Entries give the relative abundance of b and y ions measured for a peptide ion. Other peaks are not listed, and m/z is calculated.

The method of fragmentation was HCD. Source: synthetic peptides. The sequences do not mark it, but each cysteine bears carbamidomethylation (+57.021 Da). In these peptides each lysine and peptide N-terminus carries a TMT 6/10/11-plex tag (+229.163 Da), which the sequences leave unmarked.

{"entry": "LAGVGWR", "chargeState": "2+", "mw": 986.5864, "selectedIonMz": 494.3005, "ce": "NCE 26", "mz": [175.12, 343.25, 361.20, 414.29, 418.22, 471.31, 570.38, 574.31, 627.40, 645.35, 813.48], "ab": [83.0, 43.0, 6.0, 21.0, 6.0, 19.0, 60.0, 20.0, 100.0, 64.0, 67.0], "ion": ["y1", "b1", "y2", "b2", "y3", "b3", "b4", "y5", "b5", "y6", "b6"]}

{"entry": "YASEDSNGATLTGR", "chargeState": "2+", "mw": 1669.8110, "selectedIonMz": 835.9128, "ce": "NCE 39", "mz": [175.12, 232.14, 333.19, 393.23, 446.27, 464.27, 551.30, 675.38, 680.35, 789.42, 795.37, 876.45, 991.48, 1053.47, 1120.52, 1124.51, 1207.55, 1278.59], "ab": [33.0, 12.0, 8.0, 56.0, 15.0, 26.0, 8.0, 15.0, 26.0, 12.0, 61.0, 100.0, 20.0, 16.0, 11.0, 14.0, 30.0, 37.0], "ion": ["y1", "y2", "y3", "b1", "y4", "b2", "b3", "y7", "b4", "y8", "b5", "y9", "y10", "b8", "y11", "b9", "y12", "y13"]}

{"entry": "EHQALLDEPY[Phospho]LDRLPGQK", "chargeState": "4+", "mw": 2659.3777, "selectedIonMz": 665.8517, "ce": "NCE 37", "mz": [248.64, 312.67, 329.71, 348.19, 359.21, 376.28, 404.73, 461.27, 464.30, 496.27, 499.27, 504.33, 518.78, 521.81, 561.36, 578.36, 624.33, 658.41, 695.37, 699.87, 748.40, 771.49, 808.45, 812.92, 870.43, 926.97, 983.52, 1019.03, 1036.56, 1165.61], "ab": [3.0, 80.0, 4.0, 100.0, 7.0, 22.0, 20.0, 2.0, 15.0, 28.0, 39.0, 2.0, 16.0, 5.0, 5.0, 5.0, 9.0, 21.0, 15.0, 12.0, 53.0, 4.0, 8.0, 6.0, 19.0, 11.0, 4.0, 2.0, 5.0, 3.0], "ion": ["b2^2+", "b3^2+", "y4^2+", "b4^2+", "b1", "y1", "b5^2+", "b6^2+", "y6^2+", "b2", "y10^3+", "y2", "b7^2+", "y7^2+", "y3", "y8^2+", "b3", "y4", "b4", "y9^2+", "y10^2+", "y5", "b5", "y11^2+", "y12^2+", "y13^2+", "y14^2+", "y15^2+", "b7", "b8"]}

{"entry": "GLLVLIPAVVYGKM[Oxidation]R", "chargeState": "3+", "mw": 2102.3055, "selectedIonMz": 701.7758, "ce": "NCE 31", "mz": [400.28, 513.36, 612.43, 633.37, 725.51, 838.60], "ab": [16.7, 33.3, 50.0, 83.3, 100.0, 66.7], "ion": ["b2", "b3", "b4", "y9^2+", "b5", "b6"]}

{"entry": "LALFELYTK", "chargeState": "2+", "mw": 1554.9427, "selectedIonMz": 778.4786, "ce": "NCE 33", "mz": [343.25, 376.28, 414.29, 477.32, 527.38, 640.39, 674.44, 753.47, 803.49, 882.51, 916.57, 1029.58, 1079.63, 1142.67, 1180.68, 1213.70], "ab": [100.0, 51.0, 98.0, 54.0, 83.0, 54.0, 35.0, 45.0, 53.0, 28.0, 28.0, 36.0, 13.0, 20.0, 7.0, 27.0], "ion": ["b1", "y1", "b2", "y2", "b3", "y3", "b4", "y4", "b5", "y5", "b6", "y6", "b7", "y7", "b8", "y8"]}

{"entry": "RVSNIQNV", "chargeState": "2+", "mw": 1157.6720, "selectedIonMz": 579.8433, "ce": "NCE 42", "mz": [118.09, 232.13, 343.71, 360.19, 400.25, 464.28, 485.34, 521.30, 572.37, 686.41, 799.50, 927.56, 1041.60], "ab": [9.0, 15.0, 100.0, 2.0, 37.0, 94.0, 2.0, 28.0, 7.0, 71.0, 26.0, 15.0, 5.0], "ion": ["y1", "y2", "b4^2+", "y3", "b5^2+", "b6^2+", "b2", "b7^2+", "b3", "b4", "b5", "b6", "b7"]}

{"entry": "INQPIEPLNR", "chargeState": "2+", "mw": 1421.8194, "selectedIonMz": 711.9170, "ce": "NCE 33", "mz": [175.12, 289.16, 343.25, 402.25, 457.30, 499.30, 585.36, 628.34, 682.41, 741.43, 795.49, 838.48, 924.54, 966.54, 1021.59, 1080.58, 1134.67, 1248.71], "ab": [36.0, 4.0, 43.0, 2.0, 34.0, 100.0, 68.0, 8.0, 7.0, 3.0, 22.0, 49.0, 48.0, 8.0, 1.0, 31.0, 3.0, 7.0], "ion": ["y1", "y2", "b1", "y3", "b2", "y4", "b3", "y5", "b4", "y6", "b5", "y7", "b6", "y8", "b7", "y9", "b8", "b9"]}

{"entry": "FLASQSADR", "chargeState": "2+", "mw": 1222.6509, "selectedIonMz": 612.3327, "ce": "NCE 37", "mz": [175.12, 290.15, 361.18, 377.24, 448.22, 490.32, 561.36, 576.27, 648.39, 663.31, 734.34, 776.45, 847.43, 863.48, 934.52, 1049.55], "ab": [100.0, 4.0, 4.0, 45.0, 6.0, 31.0, 39.0, 4.0, 22.0, 14.0, 26.0, 17.0, 34.0, 14.0, 6.0, 31.0], "ion": ["y1", "y2", "y3", "b1", "y4", "b2", "b3", "y5", "b4", "y6", "y7", "b5", "y8", "b6", "b7", "b8"]}

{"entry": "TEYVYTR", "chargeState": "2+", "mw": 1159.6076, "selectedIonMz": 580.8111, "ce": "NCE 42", "mz": [175.12, 276.17, 331.22, 439.23, 460.26, 538.30, 623.32, 701.36, 722.39, 830.40, 885.46], "ab": [100.0, 13.0, 17.0, 10.0, 58.0, 7.0, 69.0, 17.0, 42.0, 7.0, 9.0], "ion": ["y1", "y2", "b1", "y3", "b2", "y4", "b3", "y5", "b4", "y6", "b5"]}

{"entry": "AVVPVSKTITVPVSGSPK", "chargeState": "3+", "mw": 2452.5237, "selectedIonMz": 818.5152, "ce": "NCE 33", "mz": [301.21, 376.28, 400.28, 450.77, 473.33, 499.34, 560.36, 570.38, 617.38, 620.91, 677.45, 695.47, 704.41, 727.97, 777.51, 803.48, 826.03, 836.52, 875.57, 880.04, 900.54, 919.08, 947.59, 978.10, 991.11, 999.60, 1027.63, 1077.17, 1100.65, 1213.74, 1314.78, 1454.93, 1554.00], "ab": [15.0, 9.0, 28.0, 8.0, 36.0, 45.0, 5.0, 12.0, 9.0, 21.0, 31.0, 3.0, 17.0, 65.0, 100.0, 6.0, 2.0, 2.0, 7.0, 5.0, 89.0, 5.0, 2.0, 36.0, 6.0, 8.0, 11.0, 7.0, 10.0, 3.0, 2.0, 1.0, 2.0], "ion": ["b1", "y1", "b2", "y7^2+", "y2", "b3", "y3", "b7^2+", "y4", "b8^2+", "b9^2+", "b5", "y5", "b10^2+", "b11^2+", "y6", "b12^2+", "y12^2+", "b13^2+", "y13^2+", "y7", "b14^2+", "b15^2+", "y15^2+", "b16^2+", "y8", "y16^2+", "y17^2+", "y9", "y10", "y11", "b10", "b11"]}